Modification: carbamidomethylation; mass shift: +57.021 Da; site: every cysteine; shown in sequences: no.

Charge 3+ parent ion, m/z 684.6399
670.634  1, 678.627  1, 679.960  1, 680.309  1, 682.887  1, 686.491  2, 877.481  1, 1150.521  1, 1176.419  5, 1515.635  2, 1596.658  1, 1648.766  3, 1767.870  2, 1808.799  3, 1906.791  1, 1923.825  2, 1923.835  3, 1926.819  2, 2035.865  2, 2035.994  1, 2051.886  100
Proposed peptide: GADCCVLVFDVTAPNTFK plus a potassium ion in place of a proton (+37.956 Da), site not determined - low, 40%; else anything else - low, 60%
Assignments: precursor-H2O 3+ (678.627); y8 (877.481); y14 (1648.766); y15 (1808.799); y16-NH3 (1906.791); y16 (1923.835); precursor (2051.886)

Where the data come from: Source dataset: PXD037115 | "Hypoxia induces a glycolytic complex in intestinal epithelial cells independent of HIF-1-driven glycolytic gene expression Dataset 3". Sample source (organism): Homo sapiens. Sample details: strain: Caco-2; material: cells. Protein cleavage by trypsin. Measurements were performed with Q Exactive as the instrument. Fragment m/z values are singly charged equivalents where a charge could be assigned, and as recorded otherwise.